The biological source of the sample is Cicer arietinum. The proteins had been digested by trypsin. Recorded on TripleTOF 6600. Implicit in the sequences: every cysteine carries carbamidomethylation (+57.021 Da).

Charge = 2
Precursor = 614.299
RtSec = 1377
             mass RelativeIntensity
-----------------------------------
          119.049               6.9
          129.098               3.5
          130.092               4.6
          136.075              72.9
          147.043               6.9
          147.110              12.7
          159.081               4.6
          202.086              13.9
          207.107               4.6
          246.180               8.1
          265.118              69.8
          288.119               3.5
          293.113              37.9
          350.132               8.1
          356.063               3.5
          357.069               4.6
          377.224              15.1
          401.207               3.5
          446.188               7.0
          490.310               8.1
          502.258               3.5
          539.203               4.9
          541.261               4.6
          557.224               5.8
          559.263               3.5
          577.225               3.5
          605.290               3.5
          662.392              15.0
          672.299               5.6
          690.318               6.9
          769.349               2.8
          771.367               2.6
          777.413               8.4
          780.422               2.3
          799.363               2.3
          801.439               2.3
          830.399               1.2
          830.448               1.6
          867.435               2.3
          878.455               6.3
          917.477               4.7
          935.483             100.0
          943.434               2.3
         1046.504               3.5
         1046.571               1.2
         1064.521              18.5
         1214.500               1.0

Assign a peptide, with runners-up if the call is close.
YEGTDTAIMVK, probability 0.99

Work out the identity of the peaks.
{"935.483": "y9+", "136.075": "immonium Y", "265.118": "a2+", "293.113": "b2+", "1064.521": "y10+", "377.224": "y3+", "662.392": "y6+", "147.110": "y1+", "777.413": "y7+", "246.180": "y2+", "350.132": "b3+", "490.310": "y4+", "878.455": "y8+", "917.477": "y9-H2O+", "288.119": "int(EGT)", "605.290": "precursor-H2O++", "1046.504": "y10-H2O+"}

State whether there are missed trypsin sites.
None present.